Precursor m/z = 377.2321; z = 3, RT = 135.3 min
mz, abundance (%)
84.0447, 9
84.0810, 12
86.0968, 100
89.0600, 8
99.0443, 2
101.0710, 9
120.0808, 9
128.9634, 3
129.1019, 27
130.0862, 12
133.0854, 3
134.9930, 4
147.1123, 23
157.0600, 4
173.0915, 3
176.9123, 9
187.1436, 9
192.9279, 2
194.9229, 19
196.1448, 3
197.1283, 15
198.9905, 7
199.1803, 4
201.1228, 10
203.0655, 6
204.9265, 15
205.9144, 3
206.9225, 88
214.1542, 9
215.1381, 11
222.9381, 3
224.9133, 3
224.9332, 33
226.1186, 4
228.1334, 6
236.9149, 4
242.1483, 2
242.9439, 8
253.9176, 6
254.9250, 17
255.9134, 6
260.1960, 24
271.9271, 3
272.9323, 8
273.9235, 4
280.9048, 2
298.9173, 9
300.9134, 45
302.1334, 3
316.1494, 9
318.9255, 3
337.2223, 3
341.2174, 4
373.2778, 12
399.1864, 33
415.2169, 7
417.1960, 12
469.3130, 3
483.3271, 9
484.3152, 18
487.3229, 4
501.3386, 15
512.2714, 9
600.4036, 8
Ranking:
1. SDLTLVQILK: 99%
Modifications: none
Precursor error: -0.8 ppm
Protein match: Exportin-1 (CRM1, P30822)
Residues: 118-127
Protein's organism: Saccharomyces cerevisiae
Measured neutral mass: 1128.674 Da
Fragment assignments: [(147.1123, "y1"), (260.1960, "y2"), (373.2778, "y3"), (187.1436, "y3²⁺"), (501.3386, "y4"), (600.4036, "y5"), (203.0655, "b2"), (316.1494, "b3"), (417.1960, "b4"), (129.1019, "y1-H2O"), (130.0862, "y1-NH3"), (483.3271, "y4-H2O"), (484.3152, "y4-NH3"), (399.1864, "b4-H2O"), (512.2714, "b5-H2O"), (341.2174, "LVQ internal"), (84.0447, "Q-NH3 immonium"), (84.0810, "K-NH3 immonium"), (86.0968, "L/I immonium"), (101.0710, "Q immonium")]

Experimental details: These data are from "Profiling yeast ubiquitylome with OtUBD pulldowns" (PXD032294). Taxonomy: Saccharomyces cerevisiae. Recorded for this sample: material: whole cell lysate, affinity pulldown eluate; medium: YPD; time: mid-exponential phase. The protein sample was treated with trypsin for digestion. The instrument used was Q Exactive.